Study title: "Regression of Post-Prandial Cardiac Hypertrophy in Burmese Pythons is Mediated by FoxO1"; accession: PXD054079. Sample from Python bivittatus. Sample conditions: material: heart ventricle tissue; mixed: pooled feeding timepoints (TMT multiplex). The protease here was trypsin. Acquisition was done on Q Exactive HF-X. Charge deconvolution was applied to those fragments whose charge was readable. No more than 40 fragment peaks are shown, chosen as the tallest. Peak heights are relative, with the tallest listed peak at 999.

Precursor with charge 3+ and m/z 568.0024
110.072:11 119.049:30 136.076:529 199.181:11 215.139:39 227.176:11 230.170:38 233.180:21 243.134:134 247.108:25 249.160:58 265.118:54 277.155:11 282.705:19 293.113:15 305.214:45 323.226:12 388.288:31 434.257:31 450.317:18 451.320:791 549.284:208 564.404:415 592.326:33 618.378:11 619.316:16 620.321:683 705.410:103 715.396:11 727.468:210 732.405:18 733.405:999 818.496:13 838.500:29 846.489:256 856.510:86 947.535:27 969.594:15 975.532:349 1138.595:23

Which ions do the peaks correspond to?
451.320 [y1 +K[TMTpro]], 564.404 [y2 +L], 282.705 [y2 2+], 727.468 [y3 +Y], 856.510 [y4 +E], 969.594 [y5 +L], 434.257 [b1 +[TMTpro]-E], 549.284 [b2 +D], 620.321 [b3 +A], 733.405 [b4 +I], 846.489 [b5 +L], 975.532 [b6 +E], 1138.595 [b7 +Y], 838.500 [y4-H2O], 715.396 [b4-H2O], 592.326 [a3], 705.410 [a4], 818.496 [a5], 947.535 [a6], 199.181 [int(IL-CO)], 215.139 [int(LE-CO)], 227.176 [int(IL)], 243.134 [int(LE)], 249.160 [int(YL-CO)], 265.118 [int(EY-CO)], 277.155 [int(YL)], 293.113 [int(EY)], 136.076 [imm Y], 305.214 [intact tag]

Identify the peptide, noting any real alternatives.
[TMTpro]-EDAILEYLK[TMTpro] [near certain]

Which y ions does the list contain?
y1, y2, y3, y4 and y5.